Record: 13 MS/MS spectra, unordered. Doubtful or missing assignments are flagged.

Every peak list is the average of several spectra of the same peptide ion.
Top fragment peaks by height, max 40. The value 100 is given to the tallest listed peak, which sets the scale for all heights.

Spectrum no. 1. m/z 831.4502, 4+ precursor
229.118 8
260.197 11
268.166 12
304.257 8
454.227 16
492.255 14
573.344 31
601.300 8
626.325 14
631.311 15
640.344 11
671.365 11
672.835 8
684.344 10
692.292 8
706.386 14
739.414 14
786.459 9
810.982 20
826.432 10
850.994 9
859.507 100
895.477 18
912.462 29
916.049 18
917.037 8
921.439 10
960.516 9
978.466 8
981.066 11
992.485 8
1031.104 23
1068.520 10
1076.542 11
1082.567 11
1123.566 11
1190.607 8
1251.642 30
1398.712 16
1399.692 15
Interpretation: IPVC(+57.02)GLVSSYN(+0.98)ATELPPGPDRLPLLMATVLK
Match probability: 90%
Marked peaks: 260.20 -> y2, 573.34 -> y16³⁺, 626.33 -> internal PVC(+57.02)GLV, 640.34 -> b6, 739.41 -> b7, 810.98 -> y15²⁺, 826.43 -> b8, 850.99 -> y16-NH3²⁺, 859.51 -> y16²⁺, 895.48 -> b9-H2O, 916.05 -> y17²⁺, 1031.10 -> y19²⁺, 1076.54 -> b10

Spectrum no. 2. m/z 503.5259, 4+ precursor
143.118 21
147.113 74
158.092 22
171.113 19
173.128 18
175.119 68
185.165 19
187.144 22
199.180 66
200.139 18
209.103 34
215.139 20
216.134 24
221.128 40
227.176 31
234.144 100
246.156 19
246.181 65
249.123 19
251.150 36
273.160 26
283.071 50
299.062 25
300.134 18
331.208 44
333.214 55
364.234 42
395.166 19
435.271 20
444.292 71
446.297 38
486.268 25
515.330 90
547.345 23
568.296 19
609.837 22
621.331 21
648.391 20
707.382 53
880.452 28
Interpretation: ILHAADATGREVETTLVSK
Match probability: 99%
Marked peaks: 147.11 -> y1, 199.18 -> a2, 209.10 -> internal HA, 215.14 -> y4-NH3²⁺, 216.13 -> y2-H2O, 227.18 -> b2, 234.14 -> y2, 251.15 -> internal LH, 333.21 -> y3, 364.23 -> b3, 395.17 -> internal HAAD, 435.27 -> b4, 446.30 -> y4, 547.35 -> y5, 568.30 -> b11²⁺, 609.84 -> y11²⁺, 621.33 -> b6, 648.39 -> y6

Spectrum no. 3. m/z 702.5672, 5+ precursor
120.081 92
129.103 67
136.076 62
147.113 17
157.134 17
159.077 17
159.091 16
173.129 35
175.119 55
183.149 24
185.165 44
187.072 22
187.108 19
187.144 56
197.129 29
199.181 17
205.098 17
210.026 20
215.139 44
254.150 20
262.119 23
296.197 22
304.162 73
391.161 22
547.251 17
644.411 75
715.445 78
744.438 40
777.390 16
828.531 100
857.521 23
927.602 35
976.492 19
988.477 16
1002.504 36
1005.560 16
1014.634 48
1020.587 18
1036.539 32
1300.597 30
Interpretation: ITVLVGHDSNIASLLTALDFKPYQLHDQN(+0.98)ER
Match probability: 60%
Marked peaks: 120.08 -> Imm-F, 136.08 -> Imm-Y, 175.12 -> y1, 187.14 -> a2, 197.13 -> b2-H2O, 215.14 -> b2, 296.20 -> b3-H2O, 304.16 -> y2, 391.16 -> y6-H2O²⁺, 547.25 -> y4, 988.48 -> y16²⁺, 1036.54 -> b10, 1300.60 -> y10

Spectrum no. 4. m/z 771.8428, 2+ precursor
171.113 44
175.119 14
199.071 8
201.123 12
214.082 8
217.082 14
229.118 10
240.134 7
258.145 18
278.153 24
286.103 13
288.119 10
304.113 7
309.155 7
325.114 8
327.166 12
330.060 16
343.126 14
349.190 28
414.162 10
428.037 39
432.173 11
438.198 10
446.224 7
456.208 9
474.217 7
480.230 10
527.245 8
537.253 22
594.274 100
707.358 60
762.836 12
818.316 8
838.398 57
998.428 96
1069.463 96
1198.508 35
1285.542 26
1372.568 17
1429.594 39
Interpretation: IGSSEAC(+57.02)MLGGMAMK
Match probability: 99%
Marked peaks: 171.11 -> b2, 199.07 -> internal SE-H2O, 217.08 -> internal SE, 240.13 -> b3-H2O, 258.15 -> b3, 278.15 -> y2, 286.10 -> internal SSE-H2O, 288.12 -> internal SEA, 304.11 -> internal SSE, 327.17 -> b4-H2O, 349.19 -> y3, 446.22 -> a5, 456.21 -> b5-H2O, 474.22 -> b5, 480.23 -> y4, 527.25 -> b6-H2O, 537.25 -> y5, 594.27 -> y6, 707.36 -> y7, 762.84 -> prec-H2O²⁺, 818.32 -> b8-H2O, 838.40 -> y8, 998.43 -> y9, 1069.46 -> y10, 1198.51 -> y11, 1285.54 -> y12, 1372.57 -> y13, 1429.59 -> y14

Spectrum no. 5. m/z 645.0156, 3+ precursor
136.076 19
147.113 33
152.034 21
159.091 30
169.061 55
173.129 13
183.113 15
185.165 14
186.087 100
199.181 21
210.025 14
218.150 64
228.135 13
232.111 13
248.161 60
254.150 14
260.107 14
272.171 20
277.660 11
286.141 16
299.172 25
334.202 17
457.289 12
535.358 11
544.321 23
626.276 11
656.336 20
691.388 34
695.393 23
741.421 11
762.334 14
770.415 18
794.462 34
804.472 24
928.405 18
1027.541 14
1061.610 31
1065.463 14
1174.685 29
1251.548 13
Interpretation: INGNC(+57.02)SIIGTVIFSGKPR
Match probability: 90%
Marked peaks: 228.14 -> b2, 272.17 -> y2, 457.29 -> y4, 544.32 -> y5, 691.39 -> y6, 804.47 -> y7, 1061.61 -> y10, 1174.69 -> y11

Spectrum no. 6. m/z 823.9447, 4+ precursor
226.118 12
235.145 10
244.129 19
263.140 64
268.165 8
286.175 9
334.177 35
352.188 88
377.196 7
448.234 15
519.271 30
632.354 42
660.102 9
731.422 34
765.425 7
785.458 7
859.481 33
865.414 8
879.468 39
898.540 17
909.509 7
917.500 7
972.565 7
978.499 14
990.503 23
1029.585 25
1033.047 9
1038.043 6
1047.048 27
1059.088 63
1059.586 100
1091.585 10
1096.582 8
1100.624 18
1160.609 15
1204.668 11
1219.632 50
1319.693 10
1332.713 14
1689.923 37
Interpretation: IGAENSGHVILLDKTTTGDGIVAGLQ(+0.98)VLAAMAR
Match probability: 65%
Runners-up: IGAEN(+0.98)SGHVILLDKTTTGDGIVAGLQVLAAMAR, 20%
Too few site-determining ions to place the modification firmly.
Marked peaks for the first candidate: 377.20 -> y3, 448.23 -> y4, 519.27 -> y5, 632.35 -> y6, 731.42 -> y7, 865.41 -> b9, 978.50 -> b10, 990.50 -> b20²⁺, 1038.04 -> b21-H2O²⁺, 1047.05 -> b21²⁺, 1091.59 -> b11, 1096.58 -> b22²⁺, 1160.61 -> b24²⁺, 1204.67 -> b12, 1319.69 -> b13

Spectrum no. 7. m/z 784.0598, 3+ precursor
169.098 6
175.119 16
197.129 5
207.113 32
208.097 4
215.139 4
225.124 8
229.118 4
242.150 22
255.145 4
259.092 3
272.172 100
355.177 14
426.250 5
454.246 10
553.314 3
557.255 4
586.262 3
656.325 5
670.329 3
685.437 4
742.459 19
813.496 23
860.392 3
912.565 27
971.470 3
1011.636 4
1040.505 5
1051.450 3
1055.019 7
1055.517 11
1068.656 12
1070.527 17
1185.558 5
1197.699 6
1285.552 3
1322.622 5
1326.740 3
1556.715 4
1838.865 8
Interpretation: IQPAWVVSFHDPLAC(+57.02)IEDPR
Match probability: 90%
Marked peaks: 169.10 -> internal PA, 175.12 -> y1, 225.12 -> b2-NH3, 242.15 -> b2, 255.15 -> y2-NH3, 272.17 -> y2, 355.18 -> internal PAW, 454.25 -> internal PAWV, 553.31 -> internal PAWVV, 860.39 -> y7, 1055.02 -> y18²⁺, 1055.52 -> y18²⁺+i, 1070.53 -> y9, 1185.56 -> y10, 1322.62 -> y11, 1556.72 -> y13

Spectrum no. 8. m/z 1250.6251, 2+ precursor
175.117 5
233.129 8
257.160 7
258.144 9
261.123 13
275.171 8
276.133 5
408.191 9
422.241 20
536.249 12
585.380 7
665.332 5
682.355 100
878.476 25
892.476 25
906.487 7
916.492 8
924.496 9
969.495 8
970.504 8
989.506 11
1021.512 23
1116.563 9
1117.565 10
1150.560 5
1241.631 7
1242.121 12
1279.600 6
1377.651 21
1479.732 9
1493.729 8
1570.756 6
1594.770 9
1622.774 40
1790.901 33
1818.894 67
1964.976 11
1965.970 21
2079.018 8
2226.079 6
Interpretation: ISVVGMYRN(+0.98)EETLEPVPYFQK
Match probability: 90%
Marked peaks: 233.13 -> internal PY-CO, 257.16 -> y2-H2O, 258.14 -> y2-NH3, 261.12 -> internal PY, 275.17 -> y2, 276.13 -> internal FQ, 408.19 -> internal PYF, 422.24 -> y3, 536.25 -> internal PYFQ, 665.33 -> y5-NH3, 682.36 -> y5, 878.48 -> y7, 906.49 -> b8, 989.51 -> y8-H2O, 1021.51 -> b9, 1150.56 -> b10, 1241.63 -> prec-H2O²⁺, 1242.12 -> prec-NH3²⁺, 1279.60 -> b11, 1479.73 -> y12, 1493.73 -> b13, 1594.77 -> y13, 1622.77 -> b14, 1790.90 -> a16, 1818.89 -> b16, 2079.02 -> b18, 2226.08 -> b19

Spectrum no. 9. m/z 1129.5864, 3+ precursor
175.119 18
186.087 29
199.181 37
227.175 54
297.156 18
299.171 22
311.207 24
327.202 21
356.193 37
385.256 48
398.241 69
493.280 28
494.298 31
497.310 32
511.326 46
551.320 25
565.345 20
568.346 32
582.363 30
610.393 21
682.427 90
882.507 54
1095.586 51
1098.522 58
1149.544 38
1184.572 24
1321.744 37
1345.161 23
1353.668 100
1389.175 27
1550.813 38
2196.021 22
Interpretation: ILVNAVAPGAIATPMNGMDGGDVKPDAEPSIPLR
Match probability: 90%
Marked peaks: 175.12 -> y1, 186.09 -> internal NA, 199.18 -> a2, 227.18 -> b2, 297.16 -> internal APGA, 327.20 -> internal LVN, 356.19 -> internal NAVA, 385.26 -> y3, 398.24 -> internal LVNA, 494.30 -> b5-NH3, 511.33 -> b5, 568.35 -> y5-NH3, 610.39 -> b6, 682.43 -> y6, 882.51 -> y8, 1098.52 -> y21²⁺, 1184.57 -> y23²⁺, 1321.74 -> y12, 1345.16 -> y27-NH3²⁺, 1353.67 -> y27²⁺, 1389.18 -> y28²⁺, 1550.81 -> y15, 2196.02 -> y21

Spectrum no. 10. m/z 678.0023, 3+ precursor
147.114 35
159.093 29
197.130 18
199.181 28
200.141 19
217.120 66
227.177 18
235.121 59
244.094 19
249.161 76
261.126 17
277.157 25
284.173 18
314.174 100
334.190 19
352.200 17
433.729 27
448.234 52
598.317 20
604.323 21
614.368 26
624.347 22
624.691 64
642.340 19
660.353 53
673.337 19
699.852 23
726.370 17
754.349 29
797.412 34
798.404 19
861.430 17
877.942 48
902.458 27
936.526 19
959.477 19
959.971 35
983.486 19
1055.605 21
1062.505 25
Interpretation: IYN(+0.98)EISKEAWAQWQHK
Match probability: 99%
Marked peaks: 147.11 -> y1, 159.09 -> Imm-W, 249.16 -> a2, 277.16 -> b2, 284.17 -> y2, 598.32 -> y4, 699.85 -> y11²⁺, 726.37 -> y5, 797.41 -> y6, 798.40 -> y6+i, 959.97 -> y15²⁺, 983.49 -> y7

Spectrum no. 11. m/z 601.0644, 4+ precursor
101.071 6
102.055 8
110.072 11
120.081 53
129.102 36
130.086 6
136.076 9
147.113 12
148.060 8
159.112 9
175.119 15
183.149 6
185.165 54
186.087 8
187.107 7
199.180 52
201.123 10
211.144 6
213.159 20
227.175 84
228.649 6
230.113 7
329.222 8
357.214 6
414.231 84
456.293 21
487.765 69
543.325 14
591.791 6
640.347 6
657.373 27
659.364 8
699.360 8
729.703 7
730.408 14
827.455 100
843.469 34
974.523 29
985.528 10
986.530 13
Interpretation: IVGDDEADFKQNLISVNSPIAR
Match probability: 90%
Marked peaks: 101.07 -> Imm-Q, 102.06 -> Imm-E, 120.08 -> Imm-F, 175.12 -> y1, 185.17 -> a2, 213.16 -> b2, 228.65 -> y4²⁺, 414.23 -> internal ISVN, 456.29 -> y4, 543.33 -> y5, 640.35 -> y6-NH3, 657.37 -> y6, 843.47 -> y8

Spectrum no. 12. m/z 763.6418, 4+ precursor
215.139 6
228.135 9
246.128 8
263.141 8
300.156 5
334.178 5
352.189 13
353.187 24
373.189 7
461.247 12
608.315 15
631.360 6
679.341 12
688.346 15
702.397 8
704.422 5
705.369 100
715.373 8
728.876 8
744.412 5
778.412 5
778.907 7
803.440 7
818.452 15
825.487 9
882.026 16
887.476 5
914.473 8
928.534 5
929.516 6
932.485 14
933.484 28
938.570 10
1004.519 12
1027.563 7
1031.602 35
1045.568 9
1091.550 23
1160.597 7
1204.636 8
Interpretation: KFNQLATEIDN(+0.98)TVVLC(+57.02)ISADLPFAQSR
Match probability: 99%
Marked peaks: 300.16 -> internal ADL, 353.19 -> y6²⁺, 373.19 -> b3-NH3, 461.25 -> y4, 608.32 -> y5, 631.36 -> b5, 688.35 -> y6-NH3, 702.40 -> b6, 705.37 -> y6, 778.91 -> b14-H2O²⁺, 803.44 -> b7, 818.45 -> y7, 914.47 -> b8-H2O, 932.49 -> b8, 933.48 -> y8, 1004.52 -> y9, 1027.56 -> b9-H2O, 1045.57 -> b9, 1091.55 -> y10, 1160.60 -> b10, 1204.64 -> y11

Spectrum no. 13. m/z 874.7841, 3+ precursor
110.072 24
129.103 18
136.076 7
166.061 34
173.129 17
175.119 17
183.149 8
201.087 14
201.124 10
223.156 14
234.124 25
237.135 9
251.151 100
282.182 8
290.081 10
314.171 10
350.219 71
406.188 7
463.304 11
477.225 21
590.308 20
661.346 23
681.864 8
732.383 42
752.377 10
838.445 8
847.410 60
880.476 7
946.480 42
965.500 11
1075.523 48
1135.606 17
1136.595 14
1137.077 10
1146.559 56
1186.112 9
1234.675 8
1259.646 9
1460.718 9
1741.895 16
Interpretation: IHVIC(+57.02)EKPLASN(+0.98)LAEVDAAIAC(+57.02)AR
Match probability: 99%
Marked peaks: 110.07 -> Imm-H, 175.12 -> y1, 201.09 -> internal AE, 223.16 -> a2, 237.14 -> internal HV, 251.15 -> b2, 282.18 -> internal PLA, 290.08 -> internal C(+57.02)E, 314.17 -> internal LAE, 350.22 -> b3, 406.19 -> y3, 463.30 -> b4, 477.23 -> y4, 590.31 -> y5, 661.35 -> y6, 732.38 -> y7, 752.38 -> b6, 847.41 -> y8, 880.48 -> b7, 946.48 -> y9, 1075.52 -> y10, 1137.08 -> y21²⁺, 1146.56 -> y11, 1259.65 -> y12

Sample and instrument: The analysed material came from Escherichia coli. The spectra were recorded with HCD fragmentation.